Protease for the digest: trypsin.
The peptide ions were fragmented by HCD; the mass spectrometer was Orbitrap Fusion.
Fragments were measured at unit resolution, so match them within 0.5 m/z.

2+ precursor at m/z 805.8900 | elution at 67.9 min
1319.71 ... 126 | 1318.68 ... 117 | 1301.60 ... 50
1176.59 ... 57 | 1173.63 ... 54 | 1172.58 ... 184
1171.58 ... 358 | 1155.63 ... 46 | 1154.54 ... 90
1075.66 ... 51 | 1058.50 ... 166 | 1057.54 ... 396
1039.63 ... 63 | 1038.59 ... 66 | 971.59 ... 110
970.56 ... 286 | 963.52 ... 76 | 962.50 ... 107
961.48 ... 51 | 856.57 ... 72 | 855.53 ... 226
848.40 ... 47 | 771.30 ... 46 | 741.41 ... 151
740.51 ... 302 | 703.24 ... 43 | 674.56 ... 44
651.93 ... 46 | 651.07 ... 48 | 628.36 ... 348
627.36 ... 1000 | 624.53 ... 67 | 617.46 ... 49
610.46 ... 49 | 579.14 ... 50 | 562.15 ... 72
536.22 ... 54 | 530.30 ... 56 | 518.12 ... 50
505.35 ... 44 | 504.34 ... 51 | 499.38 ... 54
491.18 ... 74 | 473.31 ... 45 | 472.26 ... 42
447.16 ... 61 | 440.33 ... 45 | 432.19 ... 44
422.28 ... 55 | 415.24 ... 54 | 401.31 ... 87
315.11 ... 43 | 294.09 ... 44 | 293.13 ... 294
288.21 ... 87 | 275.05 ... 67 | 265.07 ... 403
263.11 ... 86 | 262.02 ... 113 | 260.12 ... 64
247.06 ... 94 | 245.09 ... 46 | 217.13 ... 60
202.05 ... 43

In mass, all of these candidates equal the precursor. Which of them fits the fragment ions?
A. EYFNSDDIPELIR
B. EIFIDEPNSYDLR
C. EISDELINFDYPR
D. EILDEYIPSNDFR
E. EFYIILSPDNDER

The peptide is EYFNSDDIPELIR (A).

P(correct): 99%
Peak annotations:
a2 265.07
b2-H2O 275.05
y2 288.21
b2 293.13
y3 401.31
b3-H2O 422.28
b3 440.33
y4 530.30
b4-H2O 536.22
y5-NH3 610.46
y5 627.36
y5 isotope 628.36
y6 740.51
y7 855.53
y7 isotope 856.57
y8 970.56
y8 isotope 971.59
y9 1057.54
y9 isotope 1058.50
y10-NH3 1154.54
y10-NH3 isotope 1155.63
y10 1171.58
y10 isotope 1172.58
y11-NH3 1301.60
y11 1318.68